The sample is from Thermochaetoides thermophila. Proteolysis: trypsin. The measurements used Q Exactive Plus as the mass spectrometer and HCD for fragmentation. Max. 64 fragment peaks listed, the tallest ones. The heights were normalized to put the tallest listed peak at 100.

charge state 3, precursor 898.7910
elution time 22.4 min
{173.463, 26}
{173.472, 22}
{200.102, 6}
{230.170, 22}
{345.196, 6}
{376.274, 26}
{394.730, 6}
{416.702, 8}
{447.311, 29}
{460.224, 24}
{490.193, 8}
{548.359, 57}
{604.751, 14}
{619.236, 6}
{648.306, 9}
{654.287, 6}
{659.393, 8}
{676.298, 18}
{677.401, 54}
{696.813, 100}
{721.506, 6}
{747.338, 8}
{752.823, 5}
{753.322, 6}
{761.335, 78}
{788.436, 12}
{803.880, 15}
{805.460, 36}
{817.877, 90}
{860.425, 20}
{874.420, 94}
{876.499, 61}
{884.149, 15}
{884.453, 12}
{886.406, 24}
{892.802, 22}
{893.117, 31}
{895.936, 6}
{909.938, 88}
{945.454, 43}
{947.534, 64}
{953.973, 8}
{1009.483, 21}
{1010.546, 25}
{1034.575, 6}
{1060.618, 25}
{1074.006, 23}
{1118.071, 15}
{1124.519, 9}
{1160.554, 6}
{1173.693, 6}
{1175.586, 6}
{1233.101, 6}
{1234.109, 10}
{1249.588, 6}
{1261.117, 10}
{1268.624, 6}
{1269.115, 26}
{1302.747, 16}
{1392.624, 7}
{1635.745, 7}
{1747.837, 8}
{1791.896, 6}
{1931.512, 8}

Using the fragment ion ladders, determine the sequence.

Given a precursor m/z of 898.7910 and a charge of 3+, the neutral mass equals 2693.351 Da.

For the y series, read from the C-terminus and start from water plus a proton (19.018):
y1 376.274: +357.256 = K(+229.16)
y2 447.311: +71.037 = A
y3 548.359: +101.048 = T
y4 677.401: +129.042 = E
y5 805.460: +128.059 = Q
y6 876.499: +71.039 = A
y7 947.534: +71.035 = A
y8 1060.618: +113.084 = L/I
y9 1173.693: +113.075 = L/I
y10 1302.747: +129.054 = E
MH+ - last y ion: 1391.61 = a gap that this step does not resolve

b series, N-terminal residue first, counted from a proton (1.007):
b1 345.196: +344.189 = D with the terminal +229.16
b2 460.224: +115.028 = D
b4 676.298: +216.074 = a gap that could be D + T, or E + S
b? 1392.624: +716.326 = a gap that this step does not resolve
b? 1747.837: +355.213 = a gap that this step does not resolve

Result: (tmt)-DD[gap 216.074][gap 716.326]ELLAAQETAK(tmt), incomplete where a mass is shown. Leu and Ile weigh the same, so both are written L.

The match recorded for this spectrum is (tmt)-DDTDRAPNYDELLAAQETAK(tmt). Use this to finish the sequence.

Gap 216.074 -> TD (216.075)
Gap 716.326 -> RAPNYD (716.324)
Its calculated mass is 2693.355 Da, and the precursor gives 2693.351.

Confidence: 99%
Fragment ions:
- internal-AQ, 200.102
- tag ion, 230.170
- b1, 345.196
- y1, 376.274
- b5^2, 416.702
- y2, 447.311
- b2, 460.224
- internal-PNYD, 490.193
- y3, 548.359
- internal-PNYDE, 619.236
- a4, 648.306
- y4-H2O, 659.393
- b4, 676.298
- y4, 677.401
- b10^2, 696.813
- b11-NH3^2, 752.823
- b11-NH3^2 M+1, 753.322
- b11^2, 761.335
- y5-NH3, 788.436
- y5, 805.460
- b12^2, 817.877
- b13^2, 874.420
- y6, 876.499
- b6-NH3, 886.406
- parent-NH3^3, 893.117
- b14^2, 909.938
- b15^2, 945.454
- y7, 947.534
- b16^2, 1009.483
- y8, 1060.618
- b17^2, 1074.006
- y18^2, 1118.071
- y9, 1173.693
- y19^2, 1175.586
- y10, 1302.747
- b10, 1392.624
- b13, 1747.837